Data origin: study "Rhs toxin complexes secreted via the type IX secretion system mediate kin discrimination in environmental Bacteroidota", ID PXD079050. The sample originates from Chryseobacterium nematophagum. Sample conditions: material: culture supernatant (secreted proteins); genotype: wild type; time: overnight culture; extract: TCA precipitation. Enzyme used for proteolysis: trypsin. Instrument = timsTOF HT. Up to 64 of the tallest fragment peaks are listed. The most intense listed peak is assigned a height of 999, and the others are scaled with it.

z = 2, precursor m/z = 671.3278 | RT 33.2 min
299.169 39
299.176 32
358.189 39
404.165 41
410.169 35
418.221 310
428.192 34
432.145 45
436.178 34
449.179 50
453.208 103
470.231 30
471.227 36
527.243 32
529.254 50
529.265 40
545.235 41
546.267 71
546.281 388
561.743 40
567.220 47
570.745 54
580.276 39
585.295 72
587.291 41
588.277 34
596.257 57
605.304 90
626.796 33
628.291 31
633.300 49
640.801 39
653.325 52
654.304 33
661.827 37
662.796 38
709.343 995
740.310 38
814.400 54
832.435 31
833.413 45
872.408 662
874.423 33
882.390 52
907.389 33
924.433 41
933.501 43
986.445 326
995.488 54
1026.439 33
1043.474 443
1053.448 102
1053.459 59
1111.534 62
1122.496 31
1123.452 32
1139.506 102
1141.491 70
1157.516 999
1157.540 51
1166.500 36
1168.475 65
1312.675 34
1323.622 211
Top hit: AINGNYYQWGR
Est. probability: 99%
Mods: none
Chemical formula: C61H84N18O17
Cleavages seen: 7 of 10
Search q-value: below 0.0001
Neutral mass: 1340.641 Da
Stretches of unproven order: A1-I2, W9-R11
Peak labels: 299.169 (b3), 418.221 (y3), 428.192 (y6-NH3(2+)), 449.179 (int NGNY), 453.208 (b5-NH3), 470.231 (b5), 529.254 (y4-NH3), 546.281 (y4), 570.745 (y9-NH3(2+)), 605.304 (a6), 633.300 (b6), 709.343 (y5), 872.408 (y6), 907.389 (b8-NH3), 924.433 (b8), 986.445 (y7), 1026.439 (y8-NH3), 1043.474 (y8), 1157.516 (y9)